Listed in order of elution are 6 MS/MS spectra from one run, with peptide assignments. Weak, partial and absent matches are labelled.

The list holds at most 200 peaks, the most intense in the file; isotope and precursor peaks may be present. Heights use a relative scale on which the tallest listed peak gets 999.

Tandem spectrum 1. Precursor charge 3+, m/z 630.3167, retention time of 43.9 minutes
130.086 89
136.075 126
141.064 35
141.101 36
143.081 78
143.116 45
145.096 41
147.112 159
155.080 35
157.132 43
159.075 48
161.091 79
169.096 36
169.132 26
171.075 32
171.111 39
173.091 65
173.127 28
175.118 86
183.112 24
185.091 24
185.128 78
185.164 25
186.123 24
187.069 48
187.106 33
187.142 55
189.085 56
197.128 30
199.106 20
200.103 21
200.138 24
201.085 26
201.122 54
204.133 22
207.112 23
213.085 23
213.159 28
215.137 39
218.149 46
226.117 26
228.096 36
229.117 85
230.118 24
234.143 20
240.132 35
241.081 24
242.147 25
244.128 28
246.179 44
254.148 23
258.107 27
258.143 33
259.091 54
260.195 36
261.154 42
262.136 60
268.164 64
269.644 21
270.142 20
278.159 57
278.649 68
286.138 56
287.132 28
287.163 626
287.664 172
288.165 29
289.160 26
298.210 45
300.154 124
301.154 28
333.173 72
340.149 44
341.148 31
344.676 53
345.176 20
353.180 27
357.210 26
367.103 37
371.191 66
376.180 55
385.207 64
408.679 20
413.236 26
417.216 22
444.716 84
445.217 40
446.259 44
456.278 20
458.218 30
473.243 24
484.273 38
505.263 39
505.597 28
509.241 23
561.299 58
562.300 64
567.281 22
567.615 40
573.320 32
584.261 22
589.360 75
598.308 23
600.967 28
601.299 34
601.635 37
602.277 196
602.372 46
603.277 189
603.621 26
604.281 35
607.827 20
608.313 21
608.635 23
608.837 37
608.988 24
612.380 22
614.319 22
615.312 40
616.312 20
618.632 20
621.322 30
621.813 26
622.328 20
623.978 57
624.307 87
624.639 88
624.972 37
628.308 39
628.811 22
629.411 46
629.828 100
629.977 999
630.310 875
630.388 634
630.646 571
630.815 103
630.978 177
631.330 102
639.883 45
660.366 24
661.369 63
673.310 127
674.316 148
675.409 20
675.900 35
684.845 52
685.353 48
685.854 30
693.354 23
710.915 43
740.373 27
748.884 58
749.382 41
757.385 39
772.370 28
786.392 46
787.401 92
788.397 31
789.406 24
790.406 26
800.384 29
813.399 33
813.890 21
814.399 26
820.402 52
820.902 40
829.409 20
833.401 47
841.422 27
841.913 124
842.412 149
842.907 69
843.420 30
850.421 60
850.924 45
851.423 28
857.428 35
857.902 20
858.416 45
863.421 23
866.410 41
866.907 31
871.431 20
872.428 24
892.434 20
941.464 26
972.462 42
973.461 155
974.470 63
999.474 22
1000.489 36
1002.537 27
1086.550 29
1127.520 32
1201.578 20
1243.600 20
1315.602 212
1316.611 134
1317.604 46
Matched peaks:
175.12: y1 +R
289.16: y2 +N
573.32: y4 +QR
287.16: y4++
344.68: y5++ +D
444.72: y7++ +AE
509.24: y8++ +E
693.35: y11++ +IVR
757.39: y12++ +Q
850.42: y14++ +GE
567.28: y14+++
600.97: y15+++ +T
189.09: b2 +ST
1000.49: b9
1315.60: b12 +AED
800.38: b14++ +QR
278.65: y4-NH3++
628.31: y10-NH3++
684.85: y11-NH3++
748.88: y12-NH3++
813.40: y13-NH3++
841.42: y14-H2O++
841.91: y14-NH3++
892.43: y15-NH3++
171.08: b2-H2O
228.10: b3-H2O
161.09: a2
623.98: precursor-H2O+++
624.31: precursor-NH3+++
629.98: precursor+++
353.18: internal-EQI-H2O
371.19: internal-EQI
287.66: y4++ isotope
288.17: y4++ 2nd isotope
345.18: y5++ isotope
445.22: y7++ isotope
567.62: y14+++ isotope
601.30: y15+++ isotope
601.64: y15+++ 2nd isotope
624.64: precursor-NH3+++ isotope
624.97: precursor-NH3+++ 2nd isotope
628.81: y10-NH3++ isotope
630.31: precursor+++ isotope
630.65: precursor+++ 2nd isotope
630.98: precursor+++ 3rd isotope
685.35: y11-NH3++ isotope
685.85: y11-NH3++ 2nd isotope
749.38: y12-NH3++ isotope
842.41: y14-NH3++ isotope
842.91: y14-NH3++ 2nd isotope
850.92: y14++ isotope
851.42: y14++ 2nd isotope
1316.61: b12 isotope
1317.60: b12 2nd isotope
Best candidate: STGEQIVREAEDQRNR isolated at M+1
Estimated probability: 0.80

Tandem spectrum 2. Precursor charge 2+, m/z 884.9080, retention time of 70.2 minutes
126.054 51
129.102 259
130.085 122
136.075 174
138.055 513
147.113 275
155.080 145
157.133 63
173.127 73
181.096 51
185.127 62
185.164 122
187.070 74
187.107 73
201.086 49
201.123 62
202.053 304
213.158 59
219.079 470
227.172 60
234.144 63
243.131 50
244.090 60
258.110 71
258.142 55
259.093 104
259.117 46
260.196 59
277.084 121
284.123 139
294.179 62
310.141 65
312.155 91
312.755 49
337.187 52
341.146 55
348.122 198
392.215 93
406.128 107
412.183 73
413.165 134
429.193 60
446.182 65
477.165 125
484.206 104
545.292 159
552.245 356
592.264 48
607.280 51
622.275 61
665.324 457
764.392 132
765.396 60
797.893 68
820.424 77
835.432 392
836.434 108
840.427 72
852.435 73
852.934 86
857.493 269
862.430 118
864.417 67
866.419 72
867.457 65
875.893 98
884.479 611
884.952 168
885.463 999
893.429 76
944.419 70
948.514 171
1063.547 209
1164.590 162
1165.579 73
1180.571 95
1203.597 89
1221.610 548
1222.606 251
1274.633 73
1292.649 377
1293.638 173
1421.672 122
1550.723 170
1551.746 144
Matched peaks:
147.11: y1 +K
392.22: y4 +SSA
552.25: y5 +C[+57.0215]
665.32: y6 +L
764.39: y7 +V
835.43: y8 +A
948.51: y9 +I
1063.55: y10 +D
1164.59: y11 +T
1221.61: y12 +G
1292.65: y13 +A
1550.72: y15 +Q[+0.9840]E
219.08: b2 +AM[+15.9949]
348.12: b3 +Q[+0.9840]
477.17: b4 +E
129.10: y1-H2O
130.09: y1-NH3
201.12: y2-NH3
1203.60: y12-H2O
1274.63: y13-H2O
155.08: b2-CH4SO
284.12: b3-CH4SO
413.17: b4-CH4SO
875.89: precursor-H2O++
157.13: internal-IA-CO
185.13: internal-IA
185.16: internal-VL-CO
201.09: internal-EA
213.16: internal-VL
258.11: internal-EAG
259.09: internal-Q[+0.9840]E
277.08: internal-M[+15.9949]Q[+0.9840]
406.13: internal-M[+15.9949]Q[+0.9840]E
765.40: y7 isotope
836.43: y8 isotope
1222.61: y12 isotope
Best candidate: AM[+15.9949]Q[+0.9840]EAGTDIAVLC[+57.0215]SSAK
Estimated probability: 0.99
Explained intensity: 51%
Backbone bonds with an ion: 13 of 16

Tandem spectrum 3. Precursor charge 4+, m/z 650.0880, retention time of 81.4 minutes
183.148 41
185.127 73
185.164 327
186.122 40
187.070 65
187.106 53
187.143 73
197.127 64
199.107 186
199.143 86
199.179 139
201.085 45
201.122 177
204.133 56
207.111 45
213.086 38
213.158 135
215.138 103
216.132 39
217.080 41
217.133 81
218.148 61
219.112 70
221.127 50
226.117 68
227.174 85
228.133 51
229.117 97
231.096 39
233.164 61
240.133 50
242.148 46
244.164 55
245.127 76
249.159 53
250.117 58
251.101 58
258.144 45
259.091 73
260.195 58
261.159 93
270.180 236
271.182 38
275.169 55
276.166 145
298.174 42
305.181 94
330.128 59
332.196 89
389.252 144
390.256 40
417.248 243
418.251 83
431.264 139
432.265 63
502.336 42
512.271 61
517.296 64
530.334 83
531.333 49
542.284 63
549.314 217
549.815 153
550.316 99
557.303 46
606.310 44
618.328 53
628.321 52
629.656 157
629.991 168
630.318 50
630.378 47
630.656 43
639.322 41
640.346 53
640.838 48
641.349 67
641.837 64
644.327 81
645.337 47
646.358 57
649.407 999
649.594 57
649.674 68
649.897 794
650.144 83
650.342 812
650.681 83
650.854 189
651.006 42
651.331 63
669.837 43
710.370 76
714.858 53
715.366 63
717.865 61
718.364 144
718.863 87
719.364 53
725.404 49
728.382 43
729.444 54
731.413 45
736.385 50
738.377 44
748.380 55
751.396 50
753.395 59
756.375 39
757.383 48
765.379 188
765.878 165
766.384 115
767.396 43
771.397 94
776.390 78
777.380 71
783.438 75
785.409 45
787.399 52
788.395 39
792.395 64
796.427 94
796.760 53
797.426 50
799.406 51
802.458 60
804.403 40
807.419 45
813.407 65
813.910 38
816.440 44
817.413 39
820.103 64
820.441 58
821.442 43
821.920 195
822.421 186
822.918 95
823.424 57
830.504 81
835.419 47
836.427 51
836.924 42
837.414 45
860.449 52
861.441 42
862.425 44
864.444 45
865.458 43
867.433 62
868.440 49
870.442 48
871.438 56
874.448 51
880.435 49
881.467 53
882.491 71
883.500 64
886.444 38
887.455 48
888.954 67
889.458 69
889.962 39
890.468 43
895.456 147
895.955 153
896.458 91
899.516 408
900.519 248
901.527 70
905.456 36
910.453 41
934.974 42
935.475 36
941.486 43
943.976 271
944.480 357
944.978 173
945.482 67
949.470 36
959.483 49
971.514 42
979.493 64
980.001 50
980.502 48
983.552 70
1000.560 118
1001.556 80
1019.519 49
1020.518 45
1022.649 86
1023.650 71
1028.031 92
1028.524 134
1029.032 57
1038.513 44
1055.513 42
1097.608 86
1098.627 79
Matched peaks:
218.15: y2 +AK
305.18: y3 +S
785.41: y7
886.44: y8 +T
714.86: y12++
765.38: y13++ +T
821.92: y14++ +L
895.46: y15++ +F
943.98: y16++ +P
629.66: y16+++
979.49: y17++ +A
1028.03: y18++ +P
213.16: b2 +LV
542.28: b5 +EEA
639.32: b6 +P
710.37: b7 +A
807.42: b8 +P
817.41: b22+++
201.12: y2-NH3
756.38: y13-H2O++
813.41: y14-NH3++
934.97: y16-H2O++
1019.52: y18-NH3++
185.16: a2
240.13: internal-APA
330.13: internal-EEA
629.99: y16+++ isotope
715.37: y12++ isotope
765.88: y13++ isotope
766.38: y13++ 2nd isotope
813.91: y14-NH3++ isotope
822.42: y14++ isotope
822.92: y14++ 2nd isotope
823.42: y14++ 3rd isotope
887.46: y8 isotope
895.96: y15++ isotope
896.46: y15++ 2nd isotope
935.48: y16-H2O++ isotope
944.48: y16++ isotope
944.98: y16++ 2nd isotope
945.48: y16++ 3rd isotope
980.00: y17++ isotope
980.50: y17++ 2nd isotope
1028.52: y18++ isotope
1029.03: y18++ 2nd isotope
Best candidate: LVEEAPAPFLTEEQRTTLHESAK isolated at M+1
Estimated probability: 0.90
Explained intensity: 26%
Backbone bonds with an ion: 13 of 22

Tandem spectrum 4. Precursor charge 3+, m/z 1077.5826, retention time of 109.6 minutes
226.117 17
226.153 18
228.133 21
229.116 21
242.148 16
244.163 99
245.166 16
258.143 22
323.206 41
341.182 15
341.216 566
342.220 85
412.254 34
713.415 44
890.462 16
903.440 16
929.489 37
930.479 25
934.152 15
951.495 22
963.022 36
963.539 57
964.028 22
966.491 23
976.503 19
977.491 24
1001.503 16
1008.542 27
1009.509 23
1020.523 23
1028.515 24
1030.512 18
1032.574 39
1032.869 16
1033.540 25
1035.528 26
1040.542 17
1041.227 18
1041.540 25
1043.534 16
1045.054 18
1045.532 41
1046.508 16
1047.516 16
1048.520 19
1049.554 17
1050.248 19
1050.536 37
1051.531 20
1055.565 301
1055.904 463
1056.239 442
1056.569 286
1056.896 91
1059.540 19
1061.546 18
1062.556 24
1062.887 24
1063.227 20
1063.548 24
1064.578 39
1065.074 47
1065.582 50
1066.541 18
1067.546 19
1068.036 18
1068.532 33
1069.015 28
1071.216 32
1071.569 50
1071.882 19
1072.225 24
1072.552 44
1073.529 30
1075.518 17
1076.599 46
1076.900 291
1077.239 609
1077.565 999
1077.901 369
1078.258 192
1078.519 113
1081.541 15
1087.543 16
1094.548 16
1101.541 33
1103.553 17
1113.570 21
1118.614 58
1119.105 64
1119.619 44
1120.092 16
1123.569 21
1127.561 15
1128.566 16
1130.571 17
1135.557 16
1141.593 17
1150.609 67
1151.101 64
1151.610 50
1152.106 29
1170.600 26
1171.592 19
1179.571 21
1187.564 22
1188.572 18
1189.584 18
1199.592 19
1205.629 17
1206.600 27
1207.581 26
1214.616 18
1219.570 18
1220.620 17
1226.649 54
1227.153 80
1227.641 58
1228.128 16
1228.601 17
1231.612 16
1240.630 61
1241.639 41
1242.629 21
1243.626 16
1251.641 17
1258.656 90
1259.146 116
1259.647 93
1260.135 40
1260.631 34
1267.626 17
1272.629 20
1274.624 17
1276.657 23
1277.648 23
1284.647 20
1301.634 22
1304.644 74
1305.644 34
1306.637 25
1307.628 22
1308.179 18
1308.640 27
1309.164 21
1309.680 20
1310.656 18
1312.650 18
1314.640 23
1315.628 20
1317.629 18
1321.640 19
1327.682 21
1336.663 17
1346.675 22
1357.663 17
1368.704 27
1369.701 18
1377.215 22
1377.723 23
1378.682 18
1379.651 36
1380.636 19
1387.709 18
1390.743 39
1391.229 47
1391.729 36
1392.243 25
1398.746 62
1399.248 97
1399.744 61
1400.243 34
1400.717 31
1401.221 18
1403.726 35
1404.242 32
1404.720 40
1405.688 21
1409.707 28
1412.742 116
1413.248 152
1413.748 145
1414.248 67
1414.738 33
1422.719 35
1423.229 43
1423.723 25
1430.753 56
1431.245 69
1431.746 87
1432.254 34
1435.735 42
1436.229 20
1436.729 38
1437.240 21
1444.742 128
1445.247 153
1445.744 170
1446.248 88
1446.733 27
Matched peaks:
244.16: y2 +PK
341.22: y3 +P
412.25: y4 +A
713.42: y7 +VTT
929.49: y9 +TD
1101.54: y11 +GD
1214.62: y12 +I
1327.68: y13 +L
963.02: y19++
1141.59: y22++ +LED
1205.63: y24++ +AG
890.46: b8
1304.64: b12
1403.73: b13 +V
951.50: b18++
1064.58: b20++ +LI
1150.61: b22++ +GD
1258.66: b24++ +TD
1308.18: b25++ +V
1444.74: b28++ +TTA
226.15: y2-H2O
323.21: y3-H2O
1310.66: y13-NH3
1404.72: y27-H2O++
1043.53: b10-NH3
1400.72: b27-NH3++
1435.74: b28-H2O++
1055.57: precursor-CH4SO+++
1071.22: precursor-NH3+++
1076.90: precursor+++
242.15: internal-LAG
245.17: y2 isotope
342.22: y3 isotope
1055.90: precursor-CH4SO+++ isotope
1056.24: precursor-CH4SO+++ 2nd isotope
1056.57: precursor-CH4SO+++ 3rd isotope
1065.07: b20++ isotope
1065.58: b20++ 2nd isotope
1077.24: precursor+++ isotope
1077.57: precursor+++ 2nd isotope
1077.90: precursor+++ 3rd isotope
1151.10: b22++ isotope
1151.61: b22++ 2nd isotope
1152.11: b22++ 3rd isotope
1305.64: b12 isotope
1306.64: b12 2nd isotope
1401.22: b27-NH3++ isotope
1436.23: b28-H2O++ isotope
1436.73: b28-H2O++ 2nd isotope
1437.24: b28-H2O++ 3rd isotope
1445.25: b28++ isotope
1445.74: b28++ 2nd isotope
1446.25: b28++ 3rd isotope
Best candidate: STTLRM[+15.9949]LAGLEDVTAGRILIGDTDVTTAPPK isolated at M+2
Estimated probability: 0.90
Explained intensity: 57%
Backbone bonds with an ion: 14 of 30

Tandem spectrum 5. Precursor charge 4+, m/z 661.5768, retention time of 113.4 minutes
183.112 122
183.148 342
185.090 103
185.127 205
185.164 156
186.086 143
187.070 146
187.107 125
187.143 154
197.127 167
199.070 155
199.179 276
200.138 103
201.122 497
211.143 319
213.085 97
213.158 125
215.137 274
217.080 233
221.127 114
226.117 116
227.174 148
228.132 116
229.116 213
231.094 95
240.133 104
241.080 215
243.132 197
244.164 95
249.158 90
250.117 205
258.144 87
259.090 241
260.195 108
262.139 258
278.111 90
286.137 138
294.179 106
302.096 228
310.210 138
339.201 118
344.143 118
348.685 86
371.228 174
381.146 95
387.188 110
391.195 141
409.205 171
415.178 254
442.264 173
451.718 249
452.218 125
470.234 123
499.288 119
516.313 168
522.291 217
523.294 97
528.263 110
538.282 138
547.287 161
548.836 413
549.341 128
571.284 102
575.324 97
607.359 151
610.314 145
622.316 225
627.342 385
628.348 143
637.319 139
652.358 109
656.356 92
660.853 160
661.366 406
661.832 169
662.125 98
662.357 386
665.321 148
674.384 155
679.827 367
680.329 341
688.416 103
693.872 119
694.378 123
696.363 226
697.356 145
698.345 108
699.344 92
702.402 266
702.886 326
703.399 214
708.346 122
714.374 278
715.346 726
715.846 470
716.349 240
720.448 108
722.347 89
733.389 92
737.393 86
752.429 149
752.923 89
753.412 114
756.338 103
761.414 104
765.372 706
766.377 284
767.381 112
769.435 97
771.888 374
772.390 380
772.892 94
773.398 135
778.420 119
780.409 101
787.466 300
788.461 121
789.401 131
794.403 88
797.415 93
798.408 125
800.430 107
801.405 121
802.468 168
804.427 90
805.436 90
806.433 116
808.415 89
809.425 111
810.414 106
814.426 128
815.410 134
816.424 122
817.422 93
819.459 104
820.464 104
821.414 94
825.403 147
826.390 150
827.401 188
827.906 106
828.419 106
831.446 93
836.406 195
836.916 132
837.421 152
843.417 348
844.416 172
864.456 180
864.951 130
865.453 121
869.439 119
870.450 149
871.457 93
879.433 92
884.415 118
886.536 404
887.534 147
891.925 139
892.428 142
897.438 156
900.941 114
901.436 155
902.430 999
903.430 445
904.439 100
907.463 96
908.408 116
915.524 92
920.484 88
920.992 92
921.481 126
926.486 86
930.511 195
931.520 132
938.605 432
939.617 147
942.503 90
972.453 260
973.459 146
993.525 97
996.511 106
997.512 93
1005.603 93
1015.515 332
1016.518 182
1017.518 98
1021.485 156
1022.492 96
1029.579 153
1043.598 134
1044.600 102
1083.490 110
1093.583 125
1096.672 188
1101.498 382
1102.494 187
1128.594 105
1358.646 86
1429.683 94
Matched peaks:
262.14: y2 +DK
409.21: y3 +F
522.29: y4 +L
637.32: y5 +D
708.35: y6 +A
765.37: y7 +G
902.43: y8 +H
451.72: y8++
1015.52: y9 +I
1128.59: y10 +L
622.32: y11++ +D
1358.65: y12 +N[+0.9840]
679.83: y12++
1429.68: y13 +A
715.35: y13++
771.89: y14++ +L
836.41: y15++ +E
900.94: y16++ +E
371.23: b3 +KIE
442.26: b4 +A
499.29: b5 +G
627.34: b6 +Q
714.37: b7 +S
843.42: b8 +E
972.45: b9 +E
1101.50: b10 +E
391.20: y3-H2O
884.42: y8-H2O
827.40: y15-H2O++
891.93: y16-H2O++
610.31: b6-NH3
696.36: b7-H2O
697.36: b7-NH3
348.69: b7-H2O++
825.40: b8-H2O
826.39: b8-NH3
1083.49: b10-H2O
185.13: internal-LA
186.09: internal-GQ
187.07: internal-AN[+0.9840]
199.07: internal-SE-H2O
199.18: internal-LI-CO
201.12: internal-DL-CO
215.14: internal-IE-CO
217.08: internal-SE
227.17: internal-LI
229.12: internal-DL
231.09: internal-EE-CO
241.08: internal-EE-H2O
243.13: internal-IE
259.09: internal-EE
302.10: internal-AN[+0.9840]D
344.14: internal-N[+0.9840]DL
415.18: internal-LAN[+0.9840]D
452.22: y8++ isotope
523.29: y4 isotope
628.35: b6 isotope
680.33: y12++ isotope
715.85: y13++ isotope
716.35: y13++ 2nd isotope
766.38: y7 isotope
767.38: y7 2nd isotope
772.39: y14++ isotope
772.89: y14++ 2nd isotope
773.40: y14++ 3rd isotope
827.91: y15-H2O++ isotope
844.42: b8 isotope
892.43: y16-H2O++ isotope
901.44: y16++ isotope
903.43: y8 isotope
904.44: y8 2nd isotope
973.46: b9 isotope
1016.52: y9 isotope
1017.52: y9 2nd isotope
1102.49: b10 isotope
Best candidate: KIEAGQSEEELAN[+0.9840]DLIHGADLFDK
Estimated probability: 0.98
Explained intensity: 50%
Backbone bonds with an ion: 20 of 23

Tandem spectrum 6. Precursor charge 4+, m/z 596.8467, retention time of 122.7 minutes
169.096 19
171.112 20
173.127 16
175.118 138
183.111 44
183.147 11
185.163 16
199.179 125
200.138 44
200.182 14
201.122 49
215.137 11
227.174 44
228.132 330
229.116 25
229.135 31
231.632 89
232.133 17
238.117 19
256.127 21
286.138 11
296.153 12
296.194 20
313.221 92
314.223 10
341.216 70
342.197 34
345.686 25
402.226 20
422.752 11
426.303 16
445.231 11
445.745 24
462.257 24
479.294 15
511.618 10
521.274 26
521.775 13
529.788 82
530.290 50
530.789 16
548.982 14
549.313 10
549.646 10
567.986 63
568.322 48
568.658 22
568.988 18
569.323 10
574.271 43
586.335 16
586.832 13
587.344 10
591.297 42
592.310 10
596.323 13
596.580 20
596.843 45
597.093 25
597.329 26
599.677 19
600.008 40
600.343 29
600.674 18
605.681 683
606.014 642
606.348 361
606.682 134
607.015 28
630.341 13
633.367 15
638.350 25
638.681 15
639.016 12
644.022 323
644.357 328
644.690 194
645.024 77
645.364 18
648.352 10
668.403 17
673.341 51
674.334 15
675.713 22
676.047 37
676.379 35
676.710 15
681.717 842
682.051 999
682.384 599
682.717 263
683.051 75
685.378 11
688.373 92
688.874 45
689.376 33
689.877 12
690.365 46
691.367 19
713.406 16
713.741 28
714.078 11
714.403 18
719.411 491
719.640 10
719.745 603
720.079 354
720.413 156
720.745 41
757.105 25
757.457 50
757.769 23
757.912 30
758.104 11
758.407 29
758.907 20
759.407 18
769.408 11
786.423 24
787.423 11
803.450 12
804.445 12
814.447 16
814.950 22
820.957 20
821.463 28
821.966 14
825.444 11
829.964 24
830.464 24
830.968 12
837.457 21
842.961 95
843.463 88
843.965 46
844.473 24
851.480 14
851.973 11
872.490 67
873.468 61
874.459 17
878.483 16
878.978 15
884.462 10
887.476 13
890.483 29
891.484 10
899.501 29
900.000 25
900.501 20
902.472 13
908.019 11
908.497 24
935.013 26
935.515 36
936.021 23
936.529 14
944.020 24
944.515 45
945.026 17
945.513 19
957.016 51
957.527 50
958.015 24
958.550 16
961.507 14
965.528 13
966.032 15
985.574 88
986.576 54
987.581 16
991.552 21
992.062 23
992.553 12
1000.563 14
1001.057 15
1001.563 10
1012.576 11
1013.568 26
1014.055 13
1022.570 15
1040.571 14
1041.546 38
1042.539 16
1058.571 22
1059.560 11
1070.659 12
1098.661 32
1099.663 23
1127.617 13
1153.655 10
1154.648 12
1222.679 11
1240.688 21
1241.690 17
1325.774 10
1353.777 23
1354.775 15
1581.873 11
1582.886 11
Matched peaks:
175.12: y1 +R
462.26: y3 +MR
231.63: y3++
591.30: y4 +E
296.15: y4++
690.37: y5 +V
345.69: y5++
803.45: y6 +L
402.23: y6++
890.48: y7 +S
445.75: y7++
1058.57: y9 +PA
529.79: y9++
586.34: y10++ +L
688.37: y12++ +GF
548.98: y14+++ +LR
851.48: y15++ +G
567.99: y15+++
908.02: y16++ +I
605.68: y16+++
965.53: y17++ +D
644.02: y17+++
681.72: y18+++ +I
719.41: y19+++ +I
757.11: y20+++ +L
228.13: b3 +GGL
341.22: b4 +I
1325.77: b13
445.23: y3-NH3
574.27: y4-NH3
673.34: y5-NH3
786.42: y6-NH3
1041.55: y9-NH3
521.27: y9-NH3++
757.91: y13-NH3++
814.45: y14-NH3++
842.96: y15-NH3++
899.50: y16-NH3++
957.02: y17-NH3++
1013.57: y18-NH3++
200.14: a3
313.22: a4
169.10: internal-PA
171.11: internal-GL
173.13: internal-SL-CO
183.11: internal-SL-H2O
199.18: internal-LI-CO
201.12: internal-SL
227.17: internal-LI
229.12: internal-ID
238.12: internal-PAS-H2O
256.13: internal-PAS
286.14: internal-DIG
342.20: internal-IID
200.18: internal-LI-CO isotope
229.14: b3 isotope
232.13: y3++ isotope
314.22: a4 isotope
521.78: y9-NH3++ isotope
530.29: y9++ isotope
530.79: y9++ 2nd isotope
549.31: y14+++ isotope
549.65: y14+++ 2nd isotope
568.32: y15+++ isotope
568.66: y15+++ 2nd isotope
568.99: y15+++ 3rd isotope
586.83: y10++ isotope
606.01: y16+++ isotope
606.35: y16+++ 2nd isotope
606.68: y16+++ 3rd isotope
644.36: y17+++ isotope
644.69: y17+++ 2nd isotope
645.02: y17+++ 3rd isotope
682.05: y18+++ isotope
682.38: y18+++ 2nd isotope
682.72: y18+++ 3rd isotope
688.87: y12++ isotope
689.38: y12++ 2nd isotope
689.88: y12++ 3rd isotope
691.37: y5 isotope
719.75: y19+++ isotope
720.08: y19+++ 2nd isotope
720.41: y19+++ 3rd isotope
787.42: y6-NH3 isotope
814.95: y14-NH3++ isotope
843.46: y15-NH3++ isotope
843.97: y15-NH3++ 2nd isotope
844.47: y15-NH3++ 3rd isotope
891.48: y7 isotope
900.00: y16-NH3++ isotope
900.50: y16-NH3++ 2nd isotope
966.03: y17++ isotope
Best candidate: GGLIIDIGLRGFLPASLVEMRR isolated at M+1
Estimated probability: 0.50
Could also be: GGLILDIGLRGFLPASLVEMRR isolated at M+1 (0.50)
Leucine and isoleucine cannot be told apart here.

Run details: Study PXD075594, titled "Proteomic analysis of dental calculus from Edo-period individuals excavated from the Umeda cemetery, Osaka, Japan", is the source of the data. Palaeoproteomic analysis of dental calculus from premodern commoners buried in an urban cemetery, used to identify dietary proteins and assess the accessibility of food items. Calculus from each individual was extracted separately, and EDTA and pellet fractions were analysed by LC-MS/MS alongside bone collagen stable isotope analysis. Experimental condition: organism: Homo sapiens; material: dental calculus (archaeological). Enzymatic digestion was performed using trypsin. The fragmentation method was HCD, and the measurements were made on Q Exactive Plus.